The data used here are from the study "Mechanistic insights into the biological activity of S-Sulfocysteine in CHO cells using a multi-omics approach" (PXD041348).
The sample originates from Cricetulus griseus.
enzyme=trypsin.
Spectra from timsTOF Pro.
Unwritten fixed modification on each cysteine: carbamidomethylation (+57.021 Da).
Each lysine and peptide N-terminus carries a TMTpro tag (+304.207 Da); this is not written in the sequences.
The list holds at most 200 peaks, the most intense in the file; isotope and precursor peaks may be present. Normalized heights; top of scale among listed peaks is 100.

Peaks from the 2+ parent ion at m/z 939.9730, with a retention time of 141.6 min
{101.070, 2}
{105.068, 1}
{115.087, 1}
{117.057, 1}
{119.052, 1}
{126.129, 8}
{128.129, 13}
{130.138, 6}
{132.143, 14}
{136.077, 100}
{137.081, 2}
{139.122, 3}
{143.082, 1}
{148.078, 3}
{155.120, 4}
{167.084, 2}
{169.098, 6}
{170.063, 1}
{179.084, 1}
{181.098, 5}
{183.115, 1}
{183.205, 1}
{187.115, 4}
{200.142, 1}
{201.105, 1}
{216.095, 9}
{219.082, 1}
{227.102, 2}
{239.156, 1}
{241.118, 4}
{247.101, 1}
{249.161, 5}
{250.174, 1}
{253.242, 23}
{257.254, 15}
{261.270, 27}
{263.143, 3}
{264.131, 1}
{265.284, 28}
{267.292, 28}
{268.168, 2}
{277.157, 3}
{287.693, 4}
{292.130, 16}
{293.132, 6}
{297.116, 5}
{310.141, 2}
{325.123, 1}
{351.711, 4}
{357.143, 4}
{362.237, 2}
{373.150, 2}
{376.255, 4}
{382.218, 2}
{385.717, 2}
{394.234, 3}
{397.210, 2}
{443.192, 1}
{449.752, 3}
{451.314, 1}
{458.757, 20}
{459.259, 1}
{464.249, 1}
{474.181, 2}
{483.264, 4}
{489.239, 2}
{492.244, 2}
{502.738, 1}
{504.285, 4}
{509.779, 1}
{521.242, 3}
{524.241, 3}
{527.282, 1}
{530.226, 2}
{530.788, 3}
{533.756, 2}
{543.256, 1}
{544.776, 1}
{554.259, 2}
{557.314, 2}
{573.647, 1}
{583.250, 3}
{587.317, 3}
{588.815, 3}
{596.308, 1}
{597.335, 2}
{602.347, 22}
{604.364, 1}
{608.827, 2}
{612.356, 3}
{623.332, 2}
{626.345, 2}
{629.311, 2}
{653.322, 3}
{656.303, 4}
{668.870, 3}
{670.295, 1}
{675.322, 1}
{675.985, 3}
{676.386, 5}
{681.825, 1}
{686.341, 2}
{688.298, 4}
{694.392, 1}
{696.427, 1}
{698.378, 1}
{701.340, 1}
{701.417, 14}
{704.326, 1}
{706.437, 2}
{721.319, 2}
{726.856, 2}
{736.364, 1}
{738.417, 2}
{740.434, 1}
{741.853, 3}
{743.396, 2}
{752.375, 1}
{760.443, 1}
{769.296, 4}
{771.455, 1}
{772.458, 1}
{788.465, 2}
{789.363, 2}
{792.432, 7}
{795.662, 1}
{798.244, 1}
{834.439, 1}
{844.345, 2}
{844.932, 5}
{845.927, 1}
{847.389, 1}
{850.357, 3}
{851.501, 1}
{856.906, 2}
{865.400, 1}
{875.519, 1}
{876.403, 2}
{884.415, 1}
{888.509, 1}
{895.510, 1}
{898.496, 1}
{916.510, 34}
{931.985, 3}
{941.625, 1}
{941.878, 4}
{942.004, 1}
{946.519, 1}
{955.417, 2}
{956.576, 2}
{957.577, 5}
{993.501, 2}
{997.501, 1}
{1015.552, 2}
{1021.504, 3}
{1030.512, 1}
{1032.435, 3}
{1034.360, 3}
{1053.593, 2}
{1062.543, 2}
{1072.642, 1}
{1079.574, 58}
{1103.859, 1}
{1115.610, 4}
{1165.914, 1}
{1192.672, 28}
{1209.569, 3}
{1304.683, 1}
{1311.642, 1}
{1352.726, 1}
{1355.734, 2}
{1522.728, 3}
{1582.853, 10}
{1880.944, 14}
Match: APEVSQYIYQVYD (confident)
Monoisotopic mass: 1877.9372 Da | Cleavages seen: 9 of 12 | Measured neutral mass: 1877.931 Da | Specificity: one end was not made by the enzyme | Order taken from the database: P2-E3, Q10-V11, Y12-D13
Peak annotations:
| m/z | ion |
|---|---|
| 136.077 | Y immonium |
| 1079.574 | b7 |
| 916.510 | b6 |
| 1192.672 | b8 |
| 602.347 | b3 |
| 292.130 | internal QY |
| 701.417 | b4 |
| 132.143 | tag reporter |
| 128.129 | tag reporter |
| 1582.853 | b11 |
| 126.129 | tag reporter |
| 293.132 | internal QY 13C |
| 130.138 | tag reporter |
| 249.161 | internal YI-28 |
| 504.285 | internal IYQV |
| 376.255 | b1 |
| 524.241 | y4 |
| 277.157 | internal YI |
| 263.143 | internal VY |
| 101.070 | Q immonium |
| 788.465 | b5 |
| 1062.543 | b7-17 |
| 227.102 | internal PE |
| 1355.734 | b9 |
| 137.081 | Y immonium 13C |
| 898.496 | b6-18 |
| 704.326 | internal PEVSQY |